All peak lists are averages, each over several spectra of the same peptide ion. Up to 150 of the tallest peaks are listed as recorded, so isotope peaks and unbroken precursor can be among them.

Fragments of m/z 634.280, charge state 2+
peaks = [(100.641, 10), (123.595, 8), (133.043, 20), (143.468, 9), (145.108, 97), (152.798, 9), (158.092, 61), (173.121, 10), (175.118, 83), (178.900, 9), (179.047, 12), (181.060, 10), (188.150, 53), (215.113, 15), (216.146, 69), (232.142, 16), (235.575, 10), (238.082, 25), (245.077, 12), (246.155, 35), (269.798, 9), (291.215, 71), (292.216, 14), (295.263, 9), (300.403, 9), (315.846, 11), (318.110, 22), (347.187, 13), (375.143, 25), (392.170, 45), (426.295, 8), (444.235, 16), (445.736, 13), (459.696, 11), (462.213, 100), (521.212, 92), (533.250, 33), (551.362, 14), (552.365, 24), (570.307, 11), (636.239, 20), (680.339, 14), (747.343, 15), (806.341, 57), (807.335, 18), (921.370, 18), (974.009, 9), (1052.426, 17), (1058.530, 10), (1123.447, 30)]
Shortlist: {"[+144.1021]-AMDAVDEC[+57.0215]GR": "confident"}
Chemical formula: C46[13C]3H82N15[15N]O19S2
Theoretical neutral mass: 1266.5455 Da
Backbone bonds with an ion: 9 of 9
Organism: Arabidopsis thaliana
Stretches of unproven order: none
Matched peaks: {"175.118": "y1", "232.142": "y2", "392.170": "y3", "521.212": "y4", "636.239": "y5", "806.341": "y7", "921.370": "y8", "216.146": "b1", "347.187": "b2", "462.213": "b3", "533.250": "b4", "747.343": "b6", "158.092": "y1-NH3", "215.113": "y2-NH3", "375.143": "y3-NH3", "188.150": "a1", "245.077": "int. DE", "318.110": "int. MDA", "133.043": "imm. C(cam)", "145.108": "whole tag", "807.335": "y7 isotope"}

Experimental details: The sample was sourced from Arabidopsis thaliana. Precursors were fragmented using HCD.